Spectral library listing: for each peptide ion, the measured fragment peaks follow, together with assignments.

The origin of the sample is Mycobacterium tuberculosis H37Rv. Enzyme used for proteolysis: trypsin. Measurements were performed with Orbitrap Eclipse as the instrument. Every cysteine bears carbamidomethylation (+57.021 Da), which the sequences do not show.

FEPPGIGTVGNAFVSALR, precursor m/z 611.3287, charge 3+
1. 120.081 (596) "Imm-F"
2. 136.076 (112)
3. 163.112 (121)
4. 175.119 (246) "y1"
5. 181.097 (123)
6. 181.656 (178)
7. 183.149 (110)
8. 199.108 (94)
9. 211.144 (118)
10. 221.085 (97)
11. 228.135 (257)
12. 249.124 (423) "a2"
13. 277.119 (223) "b2"
14. 355.071 (392)
15. 356.071 (431)
16. 365.220 (162) "int(PPGI)"
17. 368.229 (145)
18. 385.257 (421)
19. 408.290 (113)
20. 422.240 (114) "int(PPGIG)"
21. 424.231 (157)
22. 426.302 (999)
23. 432.732 (352)
24. 444.313 (294)
25. 446.273 (846) "y4"
26. 457.242 (192)
27. 498.259 (240)
28. 498.341 (473)
29. 505.279 (206)
30. 523.292 (138) "int(PPGIGT)"
31. 545.342 (918) "y5"
32. 583.350 (178)
33. 593.362 (972)
34. 597.410 (482)
35. 622.361 (118)
36. 641.331 (152) "b6"
37. 649.368 (96)
38. 650.355 (99)
39. 667.378 (299)
40. 668.447 (404)
41. 679.389 (100)
42. 692.411 (844) "y6"
43. 698.346 (96) "b7"
44. 708.397 (96)
45. 763.447 (280) "y7"
46. 769.928 (108) "y16-NH3^2"
47. 778.436 (487) "y16^2"
48. 781.397 (98) "b8-H2O"
49. 783.475 (783)
50. 793.420 (240)
51. 799.406 (149) "b8"
52. 847.466 (226)
53. 854.511 (622)
54. 864.458 (245)
55. 865.472 (244)
56. 877.492 (156) "y8"
57. 917.490 (96) "y9-NH3"
58. 934.512 (428) "y9"
59. 967.590 (177)
60. 1068.645 (156)
61. 1078.624 (110)
62. 1140.553 (93)
63. 1147.684 (142)
64. 1165.689 (295)
P(correct): 99%

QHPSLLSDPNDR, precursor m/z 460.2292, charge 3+
1. 110.071 (64) "Imm-H"
2. 120.081 (35)
3. 129.102 (115)
4. 136.076 (35)
5. 147.113 (48)
6. 167.082 (36) "int(PS-H2O)"
7. 175.119 (290) "y1"
8. 181.654 (32)
9. 185.093 (58) "int(PS)"
10. 212.103 (44) "int(PN)"
11. 215.140 (47)
12. 220.119 (56)
13. 221.103 (61)
14. 248.114 (140) "b2-H2O"
15. 249.099 (212) "b2-NH3"
16. 251.125 (216) "y4^2"
17. 253.166 (55)
18. 260.199 (36)
19. 266.125 (96) "b2"
20. 279.135 (157)
21. 280.166 (50) "int(PSL-H2O)"
22. 288.203 (31)
23. 290.146 (46) "y2"
24. 297.193 (32)
25. 298.178 (43) "int(PSL)"
26. 327.130 (36) "int(DPN)"
27. 387.166 (50) "y3-NH3"
28. 404.190 (130) "y3"
29. 414.189 (37)
30. 415.172 (83)
31. 430.279 (121)
32. 432.200 (51) "b4-H2O"
33. 433.186 (76) "b4-NH3"
34. 448.233 (83)
35. 450.214 (34) "b4"
36. 451.267 (41)
37. 451.747 (41)
38. 484.216 (65) "y4-NH3"
39. 486.779 (51)
40. 500.270 (31)
41. 500.777 (221)
42. 501.245 (999) "y4"
43. 505.241 (51)
44. 518.273 (37)
45. 527.275 (61)
46. 528.261 (102)
47. 535.300 (38) "a5"
48. 536.314 (538)
49. 545.285 (139) "b5-H2O"
50. 546.275 (79) "b5-NH3"
51. 550.312 (147)
52. 559.267 (56)
53. 563.296 (193) "b5"
54. 577.280 (183)
55. 600.381 (31)
56. 616.269 (79) "y5"
57. 619.336 (39)
58. 663.381 (40)
59. 664.373 (48)
60. 676.382 (39) "b6"
61. 690.364 (102)
62. 703.304 (225) "y6"
63. 802.428 (46)
64. 837.360 (44)
P(correct): 99%

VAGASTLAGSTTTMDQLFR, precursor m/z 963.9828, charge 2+
1. 120.081 (71) "Imm-F"
2. 133.065 (60)
3. 136.075 (143)
4. 143.118 (91) "a2"
5. 147.641 (90)
6. 147.661 (522)
7. 147.681 (101)
8. 157.134 (86) "int(LA-CO)"
9. 157.647 (83)
10. 169.133 (75)
11. 171.112 (151) "b2"
12. 175.118 (284) "y1"
13. 181.662 (206)
14. 185.129 (86) "int(LA)"
15. 211.144 (89)
16. 213.088 (95)
17. 228.134 (223) "b3"
18. 233.439 (84)
19. 268.165 (111)
20. 271.176 (174) "a4"
21. 284.162 (149)
22. 299.172 (149) "b4"
23. 352.162 (88)
24. 355.200 (94)
25. 389.179 (94)
26. 434.237 (107)
27. 451.236 (108)
28. 469.244 (126) "b6-H2O"
29. 482.263 (93)
30. 483.254 (100)
31. 563.333 (278) "y4"
32. 564.328 (151)
33. 725.117 (110)
34. 740.621 (115)
35. 850.412 (113) "y16^2"
36. 910.438 (150) "y7"
37. 942.483 (126)
38. 942.989 (303)
39. 1011.502 (132) "y8"
40. 1082.527 (152)
41. 1112.556 (122) "y9"
42. 1142.482 (108)
43. 1199.572 (225) "y10"
44. 1239.607 (143)
45. 1256.596 (999) "y11"
46. 1327.632 (665) "y12"
47. 1440.696 (124) "y13"
48. 1441.723 (190)
P(correct): 99%